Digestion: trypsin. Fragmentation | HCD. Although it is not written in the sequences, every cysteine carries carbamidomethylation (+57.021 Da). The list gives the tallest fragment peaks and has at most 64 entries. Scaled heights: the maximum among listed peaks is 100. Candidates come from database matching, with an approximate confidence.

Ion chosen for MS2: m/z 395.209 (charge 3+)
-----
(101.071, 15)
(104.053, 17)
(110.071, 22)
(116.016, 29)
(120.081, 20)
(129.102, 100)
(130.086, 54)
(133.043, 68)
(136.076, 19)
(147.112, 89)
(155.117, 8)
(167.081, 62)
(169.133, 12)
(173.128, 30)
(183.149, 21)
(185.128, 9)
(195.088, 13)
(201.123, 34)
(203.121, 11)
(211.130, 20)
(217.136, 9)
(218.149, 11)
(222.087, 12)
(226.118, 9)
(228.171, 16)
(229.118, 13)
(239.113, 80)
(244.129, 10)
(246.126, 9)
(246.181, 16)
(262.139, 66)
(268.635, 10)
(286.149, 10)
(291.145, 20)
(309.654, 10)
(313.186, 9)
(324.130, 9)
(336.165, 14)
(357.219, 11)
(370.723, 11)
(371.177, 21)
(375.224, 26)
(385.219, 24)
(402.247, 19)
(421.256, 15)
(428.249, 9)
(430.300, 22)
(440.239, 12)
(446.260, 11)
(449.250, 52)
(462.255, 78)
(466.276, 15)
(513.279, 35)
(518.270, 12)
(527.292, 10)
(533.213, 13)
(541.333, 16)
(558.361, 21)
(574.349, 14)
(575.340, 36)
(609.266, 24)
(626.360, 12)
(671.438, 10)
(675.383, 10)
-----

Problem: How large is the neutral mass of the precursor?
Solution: Applying (m/z − 1.00728) × 3 yields 1182.605 Da.

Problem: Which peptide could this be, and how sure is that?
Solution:
1. THPICLSLDK (prob. 0.99)

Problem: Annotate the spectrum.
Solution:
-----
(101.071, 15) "unassigned"
(104.053, 17) "unassigned"
(110.071, 22) "imm H"
(116.016, 29) "unassigned"
(120.081, 20) "unassigned"
(129.102, 100) "y1-H2O"
(130.086, 54) "y1-NH3"
(133.043, 68) "imm C(cam)"
(136.076, 19) "unassigned"
(147.112, 89) "y1"
(155.117, 8) "unassigned"
(167.081, 62) "unassigned"
(169.133, 12) "unassigned"
(173.128, 30) "unassigned"
(183.149, 21) "unassigned"
(185.128, 9) "unassigned"
(195.088, 13) "unassigned"
(201.123, 34) "unassigned"
(203.121, 11) "unassigned"
(211.130, 20) "unassigned"
(217.136, 9) "unassigned"
(218.149, 11) "unassigned"
(222.087, 12) "unassigned"
(226.118, 9) "unassigned"
(228.171, 16) "unassigned"
(229.118, 13) "unassigned"
(239.113, 80) "b2"
(244.129, 10) "y2-H2O"
(246.126, 9) "unassigned"
(246.181, 16) "unassigned"
(262.139, 66) "y2"
(268.635, 10) "unassigned"
(286.149, 10) "unassigned"
(291.145, 20) "unassigned"
(309.654, 10) "unassigned"
(313.186, 9) "unassigned"
(324.130, 9) "unassigned"
(336.165, 14) "b3"
(357.219, 11) "unassigned"
(370.723, 11) "unassigned"
(371.177, 21) "internal PIC"
(375.224, 26) "y3"
(385.219, 24) "unassigned"
(402.247, 19) "unassigned"
(421.256, 15) "a4"
(428.249, 9) "unassigned"
(430.300, 22) "unassigned"
(440.239, 12) "unassigned"
(446.260, 11) "unassigned"
(449.250, 52) "b4"
(462.255, 78) "y4"
(466.276, 15) "unassigned"
(513.279, 35) "unassigned"
(518.270, 12) "unassigned"
(527.292, 10) "unassigned"
(533.213, 13) "unassigned"
(541.333, 16) "unassigned"
(558.361, 21) "unassigned"
(574.349, 14) "unassigned"
(575.340, 36) "y5"
(609.266, 24) "unassigned"
(626.360, 12) "unassigned"
(671.438, 10) "unassigned"
(675.383, 10) "unassigned"
-----

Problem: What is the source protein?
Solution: Bridge-like lipid transfer protein family member 3B (BLTP3B, A0JNW5), residues 77 to 86.

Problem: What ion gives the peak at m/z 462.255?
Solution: The m/z 462.255 peak is y4, meaning the last 4 residues (SLDK), charge 1+.

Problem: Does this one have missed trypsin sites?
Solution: None present.